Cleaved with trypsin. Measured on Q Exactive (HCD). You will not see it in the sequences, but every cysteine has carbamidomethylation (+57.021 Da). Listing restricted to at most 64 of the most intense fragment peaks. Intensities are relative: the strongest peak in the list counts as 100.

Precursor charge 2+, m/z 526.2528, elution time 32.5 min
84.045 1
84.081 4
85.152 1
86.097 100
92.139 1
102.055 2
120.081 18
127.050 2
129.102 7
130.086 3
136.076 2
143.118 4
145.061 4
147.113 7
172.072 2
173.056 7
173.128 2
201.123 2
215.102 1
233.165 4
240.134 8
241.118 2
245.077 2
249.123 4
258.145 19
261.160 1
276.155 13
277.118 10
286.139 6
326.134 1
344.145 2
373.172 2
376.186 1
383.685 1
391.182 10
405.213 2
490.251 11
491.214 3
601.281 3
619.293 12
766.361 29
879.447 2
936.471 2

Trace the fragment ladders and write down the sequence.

The precursor ion at m/z 526.2528 carries charge 2+, so its neutral mass is 1050.491 Da.

Here is the y series, read from the C-terminus and starting from water plus a proton (19.018):
y1 147.113: +128.095 = K
y2 276.155: +129.042 = E
y3 391.182: +115.027 = D
y4 490.251: +99.069 = V
y5 619.293: +129.042 = E
y6 766.361: +147.068 = F
y7 879.447: +113.086 = L/I
y8 936.471: +57.024 = G
Last y ion to MH+: 115.03 = perhaps D

b-ion series, N-terminus onward, starting at 1.007 (a proton):
b2 173.056: +172.049 = perhaps D + G (order unknown)
b3 286.139: +113.083 = L/I

These singly charged ions give only part of the sequence: [gap 115.03]GLFEVDEK. Each L may be isoleucine.

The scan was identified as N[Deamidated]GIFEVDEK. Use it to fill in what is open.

115.03 Da is N[Deamidated], whose residues add up to 115.027.
Its calculated mass is 1050.487 Da, and the precursor gives 1050.491.

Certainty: 99%
What each peak is: 147.113 y1, 276.155 y2, 391.182 y3, 490.251 y4, 619.293 y5, 766.361 y6, 383.685 y6^2+, 879.447 y7, 936.471 y8, 173.056 b2, 286.139 b3, 129.102 y1-H2O, 130.086 y1-NH3, 373.172 y3-H2O, 601.281 y5-H2O, 145.061 a2, 258.145 a3, 215.102 int VD, 233.165 int IF-CO, 245.077 int DE, 249.123 int FE-CO, 261.160 int IF, 277.118 int FE, 326.134 int EVD-H2O, 344.145 int EVD, 376.186 int FEV, 491.214 int FEVD, 84.045 imm. E-H2O, 84.081 imm. K-NH3, 86.097 imm. L/I, 102.055 imm. E, 120.081 imm. F